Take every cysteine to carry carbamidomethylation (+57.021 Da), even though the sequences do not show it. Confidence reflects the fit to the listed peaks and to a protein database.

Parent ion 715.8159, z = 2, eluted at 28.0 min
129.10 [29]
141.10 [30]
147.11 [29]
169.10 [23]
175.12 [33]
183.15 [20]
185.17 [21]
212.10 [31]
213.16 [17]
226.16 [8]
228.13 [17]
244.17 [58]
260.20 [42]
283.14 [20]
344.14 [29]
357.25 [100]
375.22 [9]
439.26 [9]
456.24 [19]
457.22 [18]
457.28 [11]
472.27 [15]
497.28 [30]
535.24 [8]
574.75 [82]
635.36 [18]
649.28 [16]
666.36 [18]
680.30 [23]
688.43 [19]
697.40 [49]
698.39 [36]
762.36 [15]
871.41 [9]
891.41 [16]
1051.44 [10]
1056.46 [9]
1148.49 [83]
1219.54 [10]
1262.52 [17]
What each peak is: {"y1 +K": 147.11, "y2 +P": 244.17, "y4 +CM": 535.24, "y5 +N": 649.28, "y6 +L": 762.36, "y7 +E": 891.41, "y8 +C": 1051.44, "y9 +P": 1148.49, "y9++": 574.75, "y10 +N": 1262.52, "y11++ +P": 680.30, "b2 +AP": 169.10, "b3 +N": 283.14, "y1-H2O": 129.10, "y2-H2O": 226.16, "a2": 141.10, "internal PN": 212.10, "internal LN": 228.13}
Match: APNPCELNCMPK
Estimated confidence: 99%
Next best: none close
Modifications: only the fixed ones | Mass error: +1.4 ppm | Explained intensity: 49% | Backbone bonds with an ion: 10 of 11 | Organism: Psylliodes chrysocephalus | Neutral mass: 1429.617 Da | Order not shown by the fragments: C9-M10

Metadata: The sample was obtained from Psylliodes chrysocephalus. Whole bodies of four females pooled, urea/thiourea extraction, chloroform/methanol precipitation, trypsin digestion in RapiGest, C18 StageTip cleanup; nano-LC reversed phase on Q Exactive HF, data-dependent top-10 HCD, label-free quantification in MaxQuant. The sample: material: whole body, adult females (pool of 4). Digest: trypsin. Acquired with HCD fragmentation.